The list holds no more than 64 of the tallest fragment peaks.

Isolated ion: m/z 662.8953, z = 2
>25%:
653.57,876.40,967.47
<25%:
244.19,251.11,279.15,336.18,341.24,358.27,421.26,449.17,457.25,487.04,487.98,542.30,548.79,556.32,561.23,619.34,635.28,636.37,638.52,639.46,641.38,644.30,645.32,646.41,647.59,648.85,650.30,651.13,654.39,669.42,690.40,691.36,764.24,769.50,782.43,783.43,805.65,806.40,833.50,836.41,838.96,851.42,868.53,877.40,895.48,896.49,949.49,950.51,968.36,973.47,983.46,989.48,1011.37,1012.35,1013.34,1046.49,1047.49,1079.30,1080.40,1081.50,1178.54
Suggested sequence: DLISNLLVVNPK 99%
Precursor mass error: -0.1 ppm
Cleavages seen: 10 of 11
Annotation:
244.19: y(2)
358.27: y(3)
449.17: y(8)²⁺
457.25: y(4)
548.79: y(10)²⁺
556.32: y(5)
653.57: prec-H2O²⁺
669.42: y(6)
769.50: b(7)
782.43: y(7)
783.43: y(7) M+1
851.42: b(8)-NH3
868.53: b(8)
896.49: y(8)
949.49: b(9)-H2O
950.51: b(9)-NH3
967.47: b(9)
968.36: b(9) M+1
983.46: y(9)
1081.50: b(10)
1178.54: b(11)

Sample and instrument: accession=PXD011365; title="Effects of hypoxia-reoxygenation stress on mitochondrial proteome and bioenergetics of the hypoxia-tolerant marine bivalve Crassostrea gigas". Sample source (organism): Magallana gigas. Protein digestion was performed with trypsin. Fragment masses are of low resolution, good to about 0.5 m/z.